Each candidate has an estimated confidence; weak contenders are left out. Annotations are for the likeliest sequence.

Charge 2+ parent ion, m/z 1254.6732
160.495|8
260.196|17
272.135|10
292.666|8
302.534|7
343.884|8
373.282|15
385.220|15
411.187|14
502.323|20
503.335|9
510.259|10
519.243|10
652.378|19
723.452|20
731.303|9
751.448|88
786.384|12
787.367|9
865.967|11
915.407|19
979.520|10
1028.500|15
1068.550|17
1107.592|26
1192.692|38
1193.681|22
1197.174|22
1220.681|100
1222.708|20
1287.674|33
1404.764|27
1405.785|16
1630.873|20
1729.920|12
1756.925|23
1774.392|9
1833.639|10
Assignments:
  260.196 y2 +IK
  373.282 y3 +L
  502.323 y4 +E
  1287.674 y11
  1756.925 y15
  272.135 b2 +DR
  385.220 b3 +I
  652.378 b6 +PGI
  751.448 b7 +V
  979.520 b9 +PM
  1107.592 b10 +Q
  1220.681 b11 +I
  1404.764 b13 +PS
  1630.873 b15 +PE
  1729.920 b16 +V
  723.452 a7
  1192.692 a11
  411.187 internal-PSPE
  510.259 internal-PSPEV
  519.243 internal-FEEL
Candidate: DRIPGIVPMQIPSPEVFEELIK selected as M+1 (90%)
Elemental formula: C115H187N27O33S
Calculated mass: 2506.3505 Da
Matched intensity: 70%
Protein match: Retinol-binding protein 3 (RBP3, P10745)
Location: 1009-1030
Species: Homo sapiens
Precursor neutral mass: 2507.332 Da (M+1 peak)
Stretches of unproven order: D1-R2, P4-I6, P8-M9, P12-S13, P14-E15, F17-E18, I21-K22

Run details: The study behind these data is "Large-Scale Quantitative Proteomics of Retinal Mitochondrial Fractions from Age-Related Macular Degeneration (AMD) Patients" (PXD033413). Organism of origin: Homo sapiens. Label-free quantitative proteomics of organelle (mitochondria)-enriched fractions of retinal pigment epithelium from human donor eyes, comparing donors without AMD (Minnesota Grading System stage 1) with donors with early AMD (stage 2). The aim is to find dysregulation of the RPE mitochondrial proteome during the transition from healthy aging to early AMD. The sample: material: retinal pigment epithelium, organelle-enriched fraction; clinical group: no AMD (Minnesota Grading System stage 1). The enzyme used for digestion was trypsin. MS used: Orbitrap Fusion Lumos.